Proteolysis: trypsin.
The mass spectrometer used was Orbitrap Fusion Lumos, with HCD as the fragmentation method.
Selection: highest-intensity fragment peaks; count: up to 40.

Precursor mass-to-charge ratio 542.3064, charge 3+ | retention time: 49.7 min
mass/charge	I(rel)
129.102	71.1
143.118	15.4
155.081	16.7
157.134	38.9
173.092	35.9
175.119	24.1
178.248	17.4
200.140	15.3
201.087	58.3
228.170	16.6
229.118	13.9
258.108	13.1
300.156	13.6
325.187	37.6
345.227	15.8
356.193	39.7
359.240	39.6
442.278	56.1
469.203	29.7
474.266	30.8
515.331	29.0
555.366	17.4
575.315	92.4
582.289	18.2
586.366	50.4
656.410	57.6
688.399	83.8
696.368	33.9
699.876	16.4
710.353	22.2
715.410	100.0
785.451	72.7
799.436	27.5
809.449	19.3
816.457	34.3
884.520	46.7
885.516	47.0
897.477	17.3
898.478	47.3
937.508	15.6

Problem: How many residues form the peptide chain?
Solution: Residue count: 16.

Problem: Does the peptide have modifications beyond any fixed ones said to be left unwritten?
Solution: None to report.

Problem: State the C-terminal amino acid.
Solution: The residue is arginine (R).

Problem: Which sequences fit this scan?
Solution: VKPGAGGEIQLTDALR [0.99]

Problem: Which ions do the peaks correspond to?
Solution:
  175.119 y1
  228.170 b2
  359.240 y3
  469.203 int PGAGGE
  474.266 y4
  575.315 y5
  688.399 y6
  696.368 b8
  799.436 y7-NH3
  809.449 b9
  816.457 y7
  937.508 b10
Further peaks fit a co-eluting peptide: AEVETLPGLR (2+, m/z 542.80): b2 201.087, b3 300.156, y3 345.227, y4 442.278, y6 656.410, y7 785.451, y8 884.520